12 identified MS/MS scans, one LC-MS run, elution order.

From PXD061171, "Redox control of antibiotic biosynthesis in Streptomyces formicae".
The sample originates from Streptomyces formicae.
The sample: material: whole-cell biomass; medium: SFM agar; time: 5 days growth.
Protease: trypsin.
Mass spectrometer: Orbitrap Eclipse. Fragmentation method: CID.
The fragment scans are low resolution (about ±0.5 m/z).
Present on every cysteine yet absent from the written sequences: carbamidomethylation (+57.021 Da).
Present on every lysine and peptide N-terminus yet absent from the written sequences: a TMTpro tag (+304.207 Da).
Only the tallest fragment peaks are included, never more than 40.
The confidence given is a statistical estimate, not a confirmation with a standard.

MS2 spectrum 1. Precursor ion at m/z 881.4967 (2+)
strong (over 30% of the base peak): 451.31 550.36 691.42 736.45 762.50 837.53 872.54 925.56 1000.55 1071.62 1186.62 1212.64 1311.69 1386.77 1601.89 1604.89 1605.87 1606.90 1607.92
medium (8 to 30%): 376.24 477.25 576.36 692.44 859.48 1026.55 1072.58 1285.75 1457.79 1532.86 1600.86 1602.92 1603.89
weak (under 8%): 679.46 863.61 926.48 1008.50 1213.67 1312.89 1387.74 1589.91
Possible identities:
1. ATVDAYTGEVK: very high, 99%
Modifications: only the fixed ones
Calculated mass: 1760.9806 Da
Share of listed intensity explained: 70%
Organism: Streptomyces formicae
Neutral mass: 1760.979 Da
Order not shown by the fragments: none
Assignments: [(1071.62, "y7"), (691.42, "b4"), (1311.69, "b10"), (1212.64, "b9"), (451.31, "y1"), (1186.62, "y8"), (837.53, "y5"), (1386.77, "y10"), (872.54, "parent-H2O 2+"), (925.56, "b6"), (1000.55, "y6"), (762.50, "b5"), (550.36, "y2"), (736.45, "y4"), (1026.55, "b7"), (376.24, "b1"), (576.36, "b3"), (1285.75, "y9"), (477.25, "b2"), (1072.58, "y7 iso1"), (692.44, "b4 iso1"), (1312.89, "b10 iso1"), (1213.67, "b9 iso1"), (1387.74, "y10 iso1"), (679.46, "y3"), (926.48, "b6 iso1"), (1008.50, "b7-H2O")]

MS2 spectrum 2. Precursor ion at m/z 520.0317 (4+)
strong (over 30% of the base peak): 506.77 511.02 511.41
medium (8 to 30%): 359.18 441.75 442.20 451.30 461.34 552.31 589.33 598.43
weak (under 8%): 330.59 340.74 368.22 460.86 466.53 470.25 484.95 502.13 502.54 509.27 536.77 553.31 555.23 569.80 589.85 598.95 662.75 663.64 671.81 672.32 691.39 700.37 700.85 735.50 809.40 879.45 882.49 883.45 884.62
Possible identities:
1. AGGSTGFGSEELQTK: very high, 99%
Modifications: only the fixed ones
Calculated mass: 2076.0984 Da
Share of listed intensity explained: 20%
Organism: Streptomyces formicae
Neutral mass: 2076.098 Da
Order not shown by the fragments: A1-T5, S9-Q13
Assignments: [(598.43, "y8 2+"), (441.75, "b7 2+"), (451.30, "y1"), (552.31, "y2"), (461.34, "b8-H2O 2+"), (589.33, "y8-H2O 2+"), (470.25, "b8 2+"), (735.50, "b6"), (882.49, "b7"), (700.37, "y10 2+"), (553.31, "y2 iso1")]

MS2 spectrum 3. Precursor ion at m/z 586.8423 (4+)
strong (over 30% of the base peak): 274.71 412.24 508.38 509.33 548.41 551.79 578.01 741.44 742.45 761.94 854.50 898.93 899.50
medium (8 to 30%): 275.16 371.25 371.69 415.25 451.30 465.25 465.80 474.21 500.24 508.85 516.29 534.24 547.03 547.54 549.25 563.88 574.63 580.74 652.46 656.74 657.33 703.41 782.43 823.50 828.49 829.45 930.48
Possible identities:
1. LLGDVQTGTLHQASAPK: high, 90%
Modifications: only the fixed ones
Calculated mass: 2343.3407 Da
Share of listed intensity explained: 26%
Organism: Streptomyces formicae
Neutral mass: 2343.340 Da
Order not shown by the fragments: L1-D4, V5-Q6, G8-A15
Assignments: [(548.41, "y2"), (898.93, "b15 2+"), (274.71, "y2 2+"), (854.50, "b14-H2O 2+"), (451.30, "y1"), (657.33, "y10 2+"), (703.41, "b4"), (930.48, "b6"), (549.25, "y2 iso1")]

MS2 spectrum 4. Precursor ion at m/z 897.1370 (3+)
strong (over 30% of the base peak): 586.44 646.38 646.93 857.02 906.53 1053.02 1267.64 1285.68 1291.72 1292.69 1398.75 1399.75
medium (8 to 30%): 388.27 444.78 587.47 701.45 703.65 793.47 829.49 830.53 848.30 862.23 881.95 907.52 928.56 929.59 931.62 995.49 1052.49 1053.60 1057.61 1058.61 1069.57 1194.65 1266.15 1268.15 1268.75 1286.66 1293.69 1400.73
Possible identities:
1. VCQTLYSEIPHEVQDALVQR: very high, 99%
Modifications: only the fixed ones
Calculated mass: 2688.3866 Da
Share of listed intensity explained: 68%
Organism: Streptomyces formicae
Neutral mass: 2688.389 Da
Order not shown by the fragments: V1-T4, S7-E8, A16-R20
Assignments: [(1291.72, "y11"), (1292.69, "y11 iso1"), (1399.75, "b9 iso1"), (1398.75, "b9"), (586.44, "y5"), (1053.02, "b15 2+"), (646.38, "y11 2+"), (1285.68, "b8"), (906.53, "b5"), (1267.64, "b8-H2O"), (1286.66, "b8 iso1"), (701.45, "y6"), (1194.65, "y10"), (928.56, "y8"), (1057.61, "y9"), (829.49, "y7"), (587.47, "y5 iso1"), (995.49, "b14 2+"), (793.47, "b4"), (1058.61, "y9 iso1"), (1069.57, "b6"), (907.52, "b5 iso1"), (929.59, "y8 iso1")]

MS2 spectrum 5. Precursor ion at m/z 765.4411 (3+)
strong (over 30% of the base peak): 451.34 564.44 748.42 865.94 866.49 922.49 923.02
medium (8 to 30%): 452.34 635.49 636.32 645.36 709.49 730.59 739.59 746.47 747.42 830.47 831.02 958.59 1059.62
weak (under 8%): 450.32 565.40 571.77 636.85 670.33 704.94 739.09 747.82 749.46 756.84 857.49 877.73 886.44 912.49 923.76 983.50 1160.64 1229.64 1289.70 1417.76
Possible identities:
1. GGVTEPLTTEQIEALK: very high, 99%
Modifications: only the fixed ones
Calculated mass: 2293.3026 Da
Share of listed intensity explained: 69%
Organism: Streptomyces formicae
Neutral mass: 2293.301 Da
Order not shown by the fragments: G1-E5, P6-L7, I12-E13
Assignments: [(451.34, "y1"), (865.94, "b14 2+"), (922.49, "b15 2+"), (748.42, "b5"), (564.44, "y2"), (830.47, "b13 2+"), (635.49, "y3"), (709.49, "b11 2+"), (452.34, "y1 iso1"), (746.47, "y4-H2O"), (958.59, "b7"), (1059.62, "b8"), (645.36, "b10 2+"), (571.77, "b9-H2O 2+"), (1289.70, "b10"), (749.46, "b5 iso1"), (877.73, "y5"), (1160.64, "b9"), (565.40, "y2 iso1"), (756.84, "b12-H2O 2+"), (1417.76, "b11")]

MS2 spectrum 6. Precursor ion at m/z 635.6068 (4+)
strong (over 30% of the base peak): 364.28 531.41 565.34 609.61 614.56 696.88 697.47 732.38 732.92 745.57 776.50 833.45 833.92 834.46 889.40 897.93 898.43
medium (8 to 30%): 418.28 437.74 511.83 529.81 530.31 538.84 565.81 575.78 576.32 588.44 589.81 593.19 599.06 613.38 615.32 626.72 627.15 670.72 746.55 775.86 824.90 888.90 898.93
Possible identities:
1. IITIEDSAELQLQQEHVIR: very high, 99%
Modifications: only the fixed ones
Calculated mass: 2538.3978 Da
Share of listed intensity explained: 37%
Organism: Streptomyces formicae
Neutral mass: 2538.398 Da
Order not shown by the fragments: T3-I4, E9-L10, Q11-R19
Assignments: [(898.43, "y15 2+"), (833.92, "y14 2+"), (696.88, "y11 2+"), (745.57, "b4"), (531.41, "b2"), (732.38, "y12 2+"), (670.72, "y17 3+"), (418.28, "b1"), (511.83, "y8 2+ or y13-H2O 3+"), (775.86, "y13 2+"), (575.78, "y9 2+"), (746.55, "b4 iso1")]

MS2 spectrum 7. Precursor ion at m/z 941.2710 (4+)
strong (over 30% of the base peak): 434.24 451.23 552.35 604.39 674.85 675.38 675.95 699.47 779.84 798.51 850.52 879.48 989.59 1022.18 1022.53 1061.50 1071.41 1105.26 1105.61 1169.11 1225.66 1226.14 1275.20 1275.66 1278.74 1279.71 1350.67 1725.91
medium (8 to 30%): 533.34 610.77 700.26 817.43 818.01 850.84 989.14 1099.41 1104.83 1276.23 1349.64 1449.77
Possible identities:
1. NLPQVHILEPGQLNTYDVLVSDDVVFTK: high, 90%
Modifications: only the fixed ones
Calculated mass: 3761.0537 Da
Share of listed intensity explained: 32%
Organism: Streptomyces formicae
Neutral mass: 3761.055 Da
Order not shown by the fragments: N1-L8, P10-Y16, D17-V18, S21-V24
Assignments: [(699.47, "y3"), (675.38, "b9 2+"), (451.23, "y1"), (552.35, "y2"), (1275.20, "b20 2+"), (1169.11, "b18 2+"), (798.51, "y4"), (1225.66, "b19 2+"), (1725.91, "b13-H2O"), (1061.50, "b16 2+"), (610.77, "b8 2+")]

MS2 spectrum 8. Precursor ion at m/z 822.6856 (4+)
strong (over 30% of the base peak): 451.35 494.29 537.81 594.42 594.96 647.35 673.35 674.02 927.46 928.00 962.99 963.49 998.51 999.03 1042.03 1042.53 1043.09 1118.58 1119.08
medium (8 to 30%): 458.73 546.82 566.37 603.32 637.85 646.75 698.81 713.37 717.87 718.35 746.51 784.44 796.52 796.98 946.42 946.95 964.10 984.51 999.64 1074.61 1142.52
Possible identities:
1. EQIASTASISAADTQIGELIAEAM[Oxidation]DK: high, 90%
Modifications: oxidation on M24
Calculated mass: 3286.7099 Da
Share of listed intensity explained: 34%
Neutral mass: 3286.713 Da
Order not shown by the fragments: E1-A4, S5-A7, S8-I9, D13-I16, G17-I20, A21-E22
Assignments: [(1042.53, "y17 2+"), (963.49, "y15 2+"), (998.51, "y16 2+"), (927.46, "y14 2+"), (451.35, "y1"), (647.35, "a3"), (784.44, "y4"), (713.37, "y3"), (566.37, "y2"), (1074.61, "b8-H2O"), (984.51, "y6"), (1142.52, "y19 2+"), (946.42, "b16 2+"), (698.81, "y10 2+"), (746.51, "b4")]

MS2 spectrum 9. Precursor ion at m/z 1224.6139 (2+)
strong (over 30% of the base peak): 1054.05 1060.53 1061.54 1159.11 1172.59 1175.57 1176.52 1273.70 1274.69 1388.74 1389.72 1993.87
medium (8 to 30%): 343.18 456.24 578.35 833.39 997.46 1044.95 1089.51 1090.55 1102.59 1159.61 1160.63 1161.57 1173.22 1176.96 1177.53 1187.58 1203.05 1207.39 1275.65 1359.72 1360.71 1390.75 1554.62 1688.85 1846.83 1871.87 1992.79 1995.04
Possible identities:
1. CLPGGGGWALDPSDSAFLPLGG: high, 90%
Modifications: only the fixed ones
Calculated mass: 2447.2116 Da
Share of listed intensity explained: 43%
Organism: Streptomyces formicae
Neutral mass: 2447.213 Da
Order not shown by the fragments: C1-L2, P3-W8, P12-F17, P19-G22
Assignments: [(1388.74, "b11"), (1060.53, "y11"), (1273.70, "b10"), (1175.57, "y12"), (1061.54, "y11 iso1"), (1176.52, "y12 iso1"), (343.18, "y4"), (1089.51, "b8"), (578.35, "b2"), (1090.55, "b8 iso1"), (1360.71, "a11"), (456.24, "y5"), (1160.63, "b9"), (1359.72, "y14")]

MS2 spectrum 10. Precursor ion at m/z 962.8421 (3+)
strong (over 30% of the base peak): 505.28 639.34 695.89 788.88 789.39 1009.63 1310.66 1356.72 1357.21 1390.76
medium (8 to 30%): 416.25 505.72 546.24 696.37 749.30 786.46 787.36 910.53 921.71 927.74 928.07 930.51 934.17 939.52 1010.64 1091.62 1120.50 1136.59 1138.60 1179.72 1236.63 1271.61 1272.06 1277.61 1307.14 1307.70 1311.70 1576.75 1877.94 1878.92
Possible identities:
1. TATASELIDALWGDEPPSQALAAVR: high, 90%
Modifications: only the fixed ones
Calculated mass: 2885.5095 Da
Share of listed intensity explained: 70%
Organism: Streptomyces formicae
Neutral mass: 2885.504 Da
Order not shown by the fragments: T1-I8, D9-A10, G13-D14, P16-A20
Assignments: [(1009.63, "y10"), (695.89, "b11 2+"), (1310.66, "y13"), (639.34, "b10 2+"), (1390.76, "b11"), (1356.72, "b24 2+"), (788.88, "b12 2+"), (505.28, "y10 2+"), (1307.14, "b23 2+"), (1179.72, "b20 2+"), (1877.94, "b15"), (1010.64, "y10 iso1"), (749.30, "y14 2+"), (1138.60, "y11"), (1091.62, "b8"), (1236.63, "y12-NH3 or b21 2+"), (1271.61, "b22 2+"), (1311.70, "y13 iso1"), (1878.92, "b15 iso1"), (939.52, "b15 2+"), (1576.75, "b12"), (416.25, "y4"), (1277.61, "b10"), (930.51, "b15-H2O 2+")]

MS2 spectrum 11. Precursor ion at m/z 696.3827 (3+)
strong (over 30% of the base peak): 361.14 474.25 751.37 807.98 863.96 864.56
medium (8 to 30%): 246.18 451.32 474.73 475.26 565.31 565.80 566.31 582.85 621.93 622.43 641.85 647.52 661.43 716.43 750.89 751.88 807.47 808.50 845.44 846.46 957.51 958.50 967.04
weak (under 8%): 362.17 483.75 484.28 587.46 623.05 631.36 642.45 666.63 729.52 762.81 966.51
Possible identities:
1. ASLAFTAYLEELIDAR: high, 90%
Modifications: only the fixed ones
Calculated mass: 2086.1271 Da
Share of listed intensity explained: 39%
Organism: Streptomyces formicae
Neutral mass: 2086.126 Da
Order not shown by the fragments: A1-A7
Assignments: [(863.96, "b13 2+"), (751.37, "b11 2+"), (361.14, "y3"), (474.25, "y4"), (807.47, "b12 2+"), (565.31, "b8 2+"), (621.93, "b9 2+"), (845.44, "y7"), (246.18, "y2"), (647.52, "y11 2+ or b4"), (957.51, "b15 2+"), (716.43, "y6"), (362.17, "y3 iso1"), (587.46, "y5"), (966.51, "b7")]

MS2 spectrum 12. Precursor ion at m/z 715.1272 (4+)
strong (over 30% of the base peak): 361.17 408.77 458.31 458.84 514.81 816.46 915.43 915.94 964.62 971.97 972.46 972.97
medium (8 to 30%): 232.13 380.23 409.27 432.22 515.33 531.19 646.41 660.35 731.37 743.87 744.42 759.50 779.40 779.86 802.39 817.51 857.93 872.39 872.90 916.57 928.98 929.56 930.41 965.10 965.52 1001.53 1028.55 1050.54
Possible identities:
1. VNAGLGVLDEDVADAIAGAAAEVAEGR: very high, 99%
Modifications: only the fixed ones
Calculated mass: 2856.4790 Da
Share of listed intensity explained: 65%
Organism: Streptomyces formicae
Neutral mass: 2856.480 Da
Order not shown by the fragments: V1-G4, E10-V12, D14-A15, G18-A19, G26-R27
Assignments: [(458.31, "b7 2+"), (972.46, "y20 2+"), (915.43, "y19 2+"), (408.77, "b6 2+"), (816.46, "b6"), (514.81, "b8 2+"), (361.17, "y3"), (964.62, "b17 2+"), (930.41, "y10"), (646.41, "b4"), (759.50, "b5"), (731.37, "y7"), (817.51, "b6 iso1"), (432.22, "y4"), (779.86, "b13 2+"), (660.35, "y6"), (928.98, "b16 2+"), (872.90, "b15 2+"), (802.39, "y8"), (380.23, "b5 2+"), (743.87, "b12 2+"), (232.13, "y2"), (857.93, "y18 2+"), (1028.55, "b8 or b19 2+"), (1001.53, "y11"), (531.19, "y5")]